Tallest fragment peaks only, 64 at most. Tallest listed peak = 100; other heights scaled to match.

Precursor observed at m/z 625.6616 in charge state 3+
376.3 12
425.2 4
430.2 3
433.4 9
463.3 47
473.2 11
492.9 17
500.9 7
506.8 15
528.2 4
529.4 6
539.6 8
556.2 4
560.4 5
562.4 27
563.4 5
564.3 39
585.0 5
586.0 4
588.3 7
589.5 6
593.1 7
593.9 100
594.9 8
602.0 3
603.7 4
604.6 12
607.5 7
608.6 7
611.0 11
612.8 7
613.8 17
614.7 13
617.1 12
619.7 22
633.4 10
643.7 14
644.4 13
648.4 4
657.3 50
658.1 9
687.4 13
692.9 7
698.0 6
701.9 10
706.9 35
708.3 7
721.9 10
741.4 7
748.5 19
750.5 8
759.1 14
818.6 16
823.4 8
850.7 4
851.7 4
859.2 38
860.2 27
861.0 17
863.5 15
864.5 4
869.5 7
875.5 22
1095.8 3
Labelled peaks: 376.3 = y1, 463.3 = y2, 562.4 = y3, 633.4 = y4, 748.5 = y5, 863.5 = y6, 529.4 = y8²⁺, 701.9 = y11²⁺, 473.2 = b2, 687.4 = b4, 818.6 = b5, 875.5 = b6, 564.3 = b8²⁺, 657.3 = b10²⁺, 706.9 = b11²⁺, 612.8 = b9-H2O²⁺, 741.4 = b12-H2O²⁺, 506.8 = b7²⁺ or y12³⁺, 750.5 = b12²⁺ or y12-H2O²⁺, 619.7 = precursor-H2O³⁺, 563.4 = y3+i, 864.5 = y6+i
Top hit: (tmt)-QDTLMGHDDAVSK(tmt) (confident, 99%)
Protein match: Protein FAN (NSMAF, Q92636)
Protein's organism: Homo sapiens
Precursor neutral mass: 1873.963 Da
Order taken from the database: Q1-D2, T3-L4

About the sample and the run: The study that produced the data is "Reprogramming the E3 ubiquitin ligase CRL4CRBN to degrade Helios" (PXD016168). Species: Homo sapiens. Recorded for this sample: run type: fraction series; strain: Jurkat; material: cells; health: T-cell acute lymphoblastic leukemia cell line; time: 4 hours; tmt channels: vehicle (DMSO) x3, ALV1 1 µM, ALV2 1 µM; fraction: 24. Protease for the digest: trypsin. The fragmentation method was CID, and the measurements were made on Orbitrap Fusion Lumos. Fragment tolerance: 0.5 m/z.